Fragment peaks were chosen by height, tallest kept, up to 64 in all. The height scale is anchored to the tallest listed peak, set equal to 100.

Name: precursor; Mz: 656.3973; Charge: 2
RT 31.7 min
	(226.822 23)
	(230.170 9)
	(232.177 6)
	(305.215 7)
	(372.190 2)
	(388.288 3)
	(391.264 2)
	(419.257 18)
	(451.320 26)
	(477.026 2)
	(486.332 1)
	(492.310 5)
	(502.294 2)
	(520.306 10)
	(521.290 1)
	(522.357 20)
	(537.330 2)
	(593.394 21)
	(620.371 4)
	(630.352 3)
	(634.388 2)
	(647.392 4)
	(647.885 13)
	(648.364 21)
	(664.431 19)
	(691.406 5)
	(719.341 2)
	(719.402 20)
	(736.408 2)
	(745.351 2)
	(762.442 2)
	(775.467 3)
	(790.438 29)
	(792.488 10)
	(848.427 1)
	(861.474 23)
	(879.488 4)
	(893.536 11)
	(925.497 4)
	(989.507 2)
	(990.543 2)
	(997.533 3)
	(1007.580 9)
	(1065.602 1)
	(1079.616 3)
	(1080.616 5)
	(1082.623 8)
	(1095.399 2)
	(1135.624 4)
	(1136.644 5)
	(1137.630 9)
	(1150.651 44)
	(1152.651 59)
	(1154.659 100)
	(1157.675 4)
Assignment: [+304.2071]-NTQAAAK[+304.2071]
Confidence in the match: confident
Also possible: n/a
Molecular formula: C44[13C]14H100N12[15N]4O17
Precursor error: -0.2 ppm
Intensity explained: 46%
Organism: Bdellovibrio bacteriovorus
Ions assigned: y(1)+ 451.32, y(2)+ 522.36, y(3)+ 593.39, y(4)+ 664.43, y(5)+ 792.49, y(6)+ 893.54, b(1)+ 419.26, b(2)+ 520.31, b(3)+ 648.36, b(4)+ 719.40, b(5)+ 790.44, b(6)+ 861.47, y(5)-NH3+ 775.47, b(2)-H2O+ 502.29, b(3)-H2O+ 630.35, a(1)+ 391.26, a(2)+ 492.31, a(3)+ 620.37, a(4)+ 691.41, a(5)+ 762.44, prec-H2O++ 647.39, prec-NH3++ 647.89, internal TQAA 372.19, intact tag 305.22

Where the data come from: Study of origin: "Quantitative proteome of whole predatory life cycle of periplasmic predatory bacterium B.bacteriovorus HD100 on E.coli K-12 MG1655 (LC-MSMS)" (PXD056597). This one is from Bdellovibrio bacteriovorus HD100. Recorded for this sample: strain: HD100 and K-12 MG1655; material: cell pellet; genotype: wild type; medium: Ca/HEPES buffer. Enzyme used for proteolysis: trypsin. Acquisition was done on Orbitrap Fusion Lumos.